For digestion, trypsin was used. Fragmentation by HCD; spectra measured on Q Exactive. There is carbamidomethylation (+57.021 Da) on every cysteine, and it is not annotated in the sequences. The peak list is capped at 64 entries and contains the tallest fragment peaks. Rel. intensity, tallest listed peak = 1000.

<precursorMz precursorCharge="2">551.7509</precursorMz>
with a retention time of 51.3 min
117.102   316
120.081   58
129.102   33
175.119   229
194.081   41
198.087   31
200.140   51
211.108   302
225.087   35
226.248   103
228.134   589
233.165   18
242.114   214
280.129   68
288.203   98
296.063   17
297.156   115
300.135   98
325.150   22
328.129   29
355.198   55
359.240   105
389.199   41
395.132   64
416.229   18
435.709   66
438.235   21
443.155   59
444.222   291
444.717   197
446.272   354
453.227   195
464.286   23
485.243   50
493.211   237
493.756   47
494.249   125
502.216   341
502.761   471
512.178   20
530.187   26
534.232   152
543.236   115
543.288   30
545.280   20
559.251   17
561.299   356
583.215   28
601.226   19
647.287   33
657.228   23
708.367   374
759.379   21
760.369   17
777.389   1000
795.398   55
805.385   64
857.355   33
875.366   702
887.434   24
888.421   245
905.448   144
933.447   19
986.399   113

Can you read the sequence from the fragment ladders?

Precursor m/z = 551.7509, charge = 2+, neutral mass = 1101.487 Da.

y series, reading in from the C-terminus, initial value water plus a proton (19.018):
y1 175.119: +156.101 = R
y2 288.203: +113.084 = L/I
y3 359.240: +71.037 = A
y4 446.272: +87.032 = S
y5 561.299: +115.027 = D
y6 708.367: +147.068 = F
y7 875.366: +166.999 = S(+79.97)
Last y ion to MH+: 227.13 = a gap (could be A + R, or L/I + N, or Q + V, in either order)

b series | from N-terminus | start H+ (1.007):
b2 228.134: +227.127 = a gap (could be A + R, or L/I + N, or Q + V, in either order)
b3 395.132: +166.998 = S(+79.97)
b5 657.228: +262.096 = a gap (could be D + F, or M + M, in either order)

Reading, N- to C-terminus: [227.127]S[+79.9663]FDSALR (unresolved stretches are given as masses). Mass does not tell L from I, so L stands for either.

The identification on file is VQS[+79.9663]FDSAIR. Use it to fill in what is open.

VQ accounts for the 227.127 gap (calc. 227.127).
The whole peptide comes to 1101.486 Da, against 1101.487 measured.

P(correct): 0.99
Assignments: y7-H3PO4 = 777.389, y7 = 875.366, b2 = 228.134, precursor-H3PO4(2+) = 502.761, y6 = 708.367, y5 = 561.299, y4 = 446.272, y8(2+) = 502.216, b2-NH3 = 211.108, b4-H3PO4 = 444.222, y8-H2O(2+) = 493.211, y1 = 175.119, y8-H3PO4(2+) = 453.227, y8-H3PO4 = 905.448, b3-H3PO4 = 297.156, precursor-NH3(2+) = 543.236, y8-NH3 = 986.399, y3 = 359.240, y2 = 288.203, b3 = 395.132, Imm-F = 120.081, a2 = 200.140, y7-H3PO4(2+) = 389.199, y7-H2O = 857.355, y5-H2O = 543.288, b5 = 657.228, internal QS[+79.9663] = 296.063, b5-H3PO4 = 559.251